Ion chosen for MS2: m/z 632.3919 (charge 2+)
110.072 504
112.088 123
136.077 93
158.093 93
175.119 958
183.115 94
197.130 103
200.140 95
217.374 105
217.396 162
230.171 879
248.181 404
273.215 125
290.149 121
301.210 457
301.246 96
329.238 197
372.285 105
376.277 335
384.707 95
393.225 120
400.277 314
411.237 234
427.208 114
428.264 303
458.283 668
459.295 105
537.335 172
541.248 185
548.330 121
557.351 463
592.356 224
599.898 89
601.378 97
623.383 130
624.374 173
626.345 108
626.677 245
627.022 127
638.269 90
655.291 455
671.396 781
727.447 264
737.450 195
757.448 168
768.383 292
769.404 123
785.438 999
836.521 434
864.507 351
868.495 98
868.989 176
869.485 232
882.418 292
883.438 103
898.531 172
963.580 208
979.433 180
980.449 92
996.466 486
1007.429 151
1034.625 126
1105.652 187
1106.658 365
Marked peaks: y1 175.119, y4 428.264, y7 727.447, y8 864.507, y9 963.580, b1 301.210, b2 400.277, b3 537.335, b4 624.374, b5 737.450, b6 836.521, y1-NH3 158.093, y4-NH3 411.237, b7-H2O²⁺ 458.283, a1 273.215, a2 372.285, parent-H2O²⁺ 623.383, immonium H 110.072, immonium R-NH3 112.088, whole tag 230.171
Best match: [TMT6plex]-AVHSLVPVGR
Conf.: 0.99
Modifications: a TMT 6/10/11-plex tag on the N-terminus | Molecular formula: C54[13C]4H99N16[15N]O14 | Theoretical neutral mass: 1262.7662 Da | Precursor mass error: +2.4 ppm | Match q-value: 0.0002 | Protein match: Lipopolysaccharide-responsive and beige-like anchor protein (Lrba, A0A0G2JYR4) | Position in protein: 1497-1506 | Taxon: Rattus norvegicus
Likely also present: [TMT6plex]-VEVNNLNNLNNHDR (3+, m/z 632.00): y2 290.149, y3 427.208, y4 541.248, b3 557.351, y5 655.291, b4 671.396, b5 785.438, y7 882.418, y8 996.466

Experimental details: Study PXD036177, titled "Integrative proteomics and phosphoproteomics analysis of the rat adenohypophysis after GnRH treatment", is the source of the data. Organism(s): Rattus norvegicus. The peptides come from proteins digested with trypsin. Mass spectrometer: Q Exactive HF. Fragmentation method: HCD.